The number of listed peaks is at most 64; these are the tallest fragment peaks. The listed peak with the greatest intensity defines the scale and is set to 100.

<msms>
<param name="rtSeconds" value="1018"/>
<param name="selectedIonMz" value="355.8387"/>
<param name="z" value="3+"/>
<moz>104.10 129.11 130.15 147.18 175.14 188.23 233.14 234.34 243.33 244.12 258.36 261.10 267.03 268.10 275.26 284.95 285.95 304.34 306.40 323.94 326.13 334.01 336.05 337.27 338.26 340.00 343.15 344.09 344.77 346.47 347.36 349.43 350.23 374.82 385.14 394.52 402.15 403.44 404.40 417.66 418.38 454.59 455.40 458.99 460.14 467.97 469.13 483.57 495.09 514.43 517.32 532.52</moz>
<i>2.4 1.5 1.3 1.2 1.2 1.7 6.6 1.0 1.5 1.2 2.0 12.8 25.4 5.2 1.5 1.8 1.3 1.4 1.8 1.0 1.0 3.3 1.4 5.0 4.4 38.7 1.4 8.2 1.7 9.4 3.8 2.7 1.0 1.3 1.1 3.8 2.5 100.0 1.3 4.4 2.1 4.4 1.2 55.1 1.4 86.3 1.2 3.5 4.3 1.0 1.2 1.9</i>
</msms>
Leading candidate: MEGSEWAKK
How sure: confident
Modified residues: none | Formula: C46H72N12O15S | Calculated monoisotopic mass: 1064.4961 Da | Precursor mass error: -1.7 ppm | Explained intensity: 68% | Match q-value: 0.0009 | Precursor neutral mass: 1064.494 Da | Order not fixed by the main ion series: G3-E5, A7-K9
What each peak is:
| m/z | ion |
|---|---|
| 233.14 | a2+ |
| 261.10 | b2+ |
| 267.03 | y4++ |
| 346.47 | y3+ |
| 403.44 | y7++ |
| 458.99 | y8-H2O++ |
| 467.97 | y8++ |

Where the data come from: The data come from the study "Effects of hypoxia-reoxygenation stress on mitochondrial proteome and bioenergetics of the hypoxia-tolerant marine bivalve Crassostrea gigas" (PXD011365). Sample from Magallana gigas. Sample details: material: gill mitochondria. Proteins were digested with trypsin. Fragmented by CID. MS2 resolution: low (0.5 m/z tolerance).